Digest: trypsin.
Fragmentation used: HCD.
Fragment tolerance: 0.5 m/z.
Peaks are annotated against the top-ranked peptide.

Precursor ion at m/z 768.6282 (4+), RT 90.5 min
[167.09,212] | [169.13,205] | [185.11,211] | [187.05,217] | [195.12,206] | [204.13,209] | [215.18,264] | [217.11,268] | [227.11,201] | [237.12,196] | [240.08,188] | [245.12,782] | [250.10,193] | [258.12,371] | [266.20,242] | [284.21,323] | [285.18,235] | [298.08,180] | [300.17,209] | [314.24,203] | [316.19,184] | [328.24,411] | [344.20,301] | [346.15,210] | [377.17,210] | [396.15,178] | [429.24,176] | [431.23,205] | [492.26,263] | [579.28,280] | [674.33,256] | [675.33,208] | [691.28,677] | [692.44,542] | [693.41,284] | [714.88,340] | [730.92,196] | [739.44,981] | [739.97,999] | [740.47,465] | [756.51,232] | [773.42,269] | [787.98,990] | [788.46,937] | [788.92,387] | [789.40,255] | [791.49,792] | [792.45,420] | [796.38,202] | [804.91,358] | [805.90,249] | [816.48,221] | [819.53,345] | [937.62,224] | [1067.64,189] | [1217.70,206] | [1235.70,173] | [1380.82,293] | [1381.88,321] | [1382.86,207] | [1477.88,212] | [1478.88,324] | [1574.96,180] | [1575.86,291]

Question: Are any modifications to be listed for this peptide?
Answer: Yes. Present: carbamidomethylation on C2.

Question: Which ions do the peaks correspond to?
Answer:
284.21 y2
431.23 y3
819.53 y6
1380.82 y11
1477.88 y12
739.44 y12^2
1574.96 y13
787.98 y13^2
258.12 b2
492.26 b4
579.28 b5
791.49 b7
1235.70 b11
266.20 y2-H2O
1478.88 y25-H2O^2
240.08 b2-H2O
773.42 b7-H2O
377.17 a3
674.33 b6-H2O or y5-NH3
691.28 y5 or y11^2
792.45 b7+i

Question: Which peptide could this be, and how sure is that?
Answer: PC(+57.02)FSSLVVDETYVPPPFSDDKFIFHK
Probability correct: 0.99
Lower-ranked matches: none close

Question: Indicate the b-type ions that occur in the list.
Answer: b2, b4, b5, b7 and b11.

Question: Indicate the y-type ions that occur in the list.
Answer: y2, y3, y6, y11, y12 and y13.

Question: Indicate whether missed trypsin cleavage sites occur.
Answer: Missed sites: 1, after K21.

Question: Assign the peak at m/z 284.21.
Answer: That's y2 at m/z 284.21, in other words the last 2 residues (HK), charge 1+.